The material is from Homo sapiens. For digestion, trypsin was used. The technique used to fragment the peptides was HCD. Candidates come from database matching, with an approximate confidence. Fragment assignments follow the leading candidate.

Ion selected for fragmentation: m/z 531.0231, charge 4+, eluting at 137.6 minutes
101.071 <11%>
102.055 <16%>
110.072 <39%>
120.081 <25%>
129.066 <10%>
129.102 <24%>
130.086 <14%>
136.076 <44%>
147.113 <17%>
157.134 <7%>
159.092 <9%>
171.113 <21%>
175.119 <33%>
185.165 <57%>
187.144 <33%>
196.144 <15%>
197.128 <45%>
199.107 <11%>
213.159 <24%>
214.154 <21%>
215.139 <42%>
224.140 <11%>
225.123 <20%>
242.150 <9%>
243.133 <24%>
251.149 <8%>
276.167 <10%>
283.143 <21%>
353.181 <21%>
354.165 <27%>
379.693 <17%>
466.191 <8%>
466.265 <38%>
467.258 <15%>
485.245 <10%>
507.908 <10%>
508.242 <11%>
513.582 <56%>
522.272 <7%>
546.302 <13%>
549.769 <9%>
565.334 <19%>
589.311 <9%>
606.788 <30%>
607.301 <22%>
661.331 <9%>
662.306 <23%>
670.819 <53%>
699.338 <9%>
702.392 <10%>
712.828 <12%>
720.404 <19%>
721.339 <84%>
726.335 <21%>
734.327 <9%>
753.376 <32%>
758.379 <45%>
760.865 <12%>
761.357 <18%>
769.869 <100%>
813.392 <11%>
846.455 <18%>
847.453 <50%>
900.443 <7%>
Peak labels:
y1 +R 175.119
y3 +MC(cam) 466.191
y6 +PIH 813.392
y7 2+ +R 485.245
y8 2+ +E 549.769
y9 2+ +N 606.788
y10 2+ +Q 670.819
y11 2+ +T 721.339
y12 2+ +P 769.869
y12 3+ 513.582
b2 +QL 242.150
y10-NH3 2+ 662.306
y11-NH3 2+ 712.828
y12-H2O 2+ 760.865
y12-NH3 2+ 761.357
b2-H2O 224.140
b2-NH3 225.123
b3-H2O 353.181
b3-NH3 354.165
b4-H2O 466.265
b5-H2O 565.334
a1 101.071
a2 214.154
int PT-CO 171.113
int LV-CO 185.165
int VP 197.128
int PT 199.107
int LV 213.159
int LE-CO 215.139
int LE 243.133
int IH 251.149
immonium E 102.055
immonium H 110.072
Sequence: QLELVPTQNERPIHMC(cam)R
How sure: 99%
Mods: carbamidomethylation on C16
Monoisotopic mass: 2120.0619 Da
Precursor mass error: +0.7 ppm
Matched intensity: 62%
Cleavages seen: 10 of 16
From protein: Probable inactive peptidyl-prolyl cis-trans isomerase-like 6 (PPIL6, Q8IXY8)
Position in protein: 286-302
Organism: Homo sapiens